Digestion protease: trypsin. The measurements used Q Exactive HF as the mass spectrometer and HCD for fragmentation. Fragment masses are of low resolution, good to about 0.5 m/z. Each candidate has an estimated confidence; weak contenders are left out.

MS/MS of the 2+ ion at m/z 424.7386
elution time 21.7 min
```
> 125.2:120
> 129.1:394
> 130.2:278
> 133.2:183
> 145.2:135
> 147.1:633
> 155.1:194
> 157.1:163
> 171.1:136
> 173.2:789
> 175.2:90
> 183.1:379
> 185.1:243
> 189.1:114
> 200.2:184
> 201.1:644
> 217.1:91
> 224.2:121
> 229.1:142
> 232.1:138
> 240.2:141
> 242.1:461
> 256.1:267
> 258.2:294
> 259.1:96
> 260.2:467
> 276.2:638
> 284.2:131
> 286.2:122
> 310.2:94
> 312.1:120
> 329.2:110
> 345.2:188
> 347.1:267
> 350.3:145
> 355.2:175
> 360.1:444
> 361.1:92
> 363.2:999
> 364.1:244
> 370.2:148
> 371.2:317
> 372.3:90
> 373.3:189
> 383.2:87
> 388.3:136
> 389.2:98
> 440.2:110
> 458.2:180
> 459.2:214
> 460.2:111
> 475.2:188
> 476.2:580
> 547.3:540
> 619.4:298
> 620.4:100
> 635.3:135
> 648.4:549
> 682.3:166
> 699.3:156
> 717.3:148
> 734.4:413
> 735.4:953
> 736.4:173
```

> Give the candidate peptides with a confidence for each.
LSTALSEK (firm)

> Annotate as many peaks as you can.
y1 = 147.1; y2 = 276.2; y3 = 363.2; y4 = 476.2; y5 = 547.3; y6 = 648.4; y7 = 735.4; b2 = 201.1; b4 = 373.3; y1-H2O = 129.1; y2-H2O = 258.2; y4-NH3 = 459.2; y7-H2O = 717.3; b2-H2O = 183.1; b3-H2O = 284.2; b4-H2O = 355.2; a2 = 173.2; y3 M+1 = 364.1; y7 M+1 = 736.4

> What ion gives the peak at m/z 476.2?
m/z 476.2 is labelled y4, which refers to the last 4 residues (LSEK), charge 1+.

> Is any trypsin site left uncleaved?
The peptide contains none.

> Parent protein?
Prelamin-A/C (LMNA, P02545), residues 148 to 155.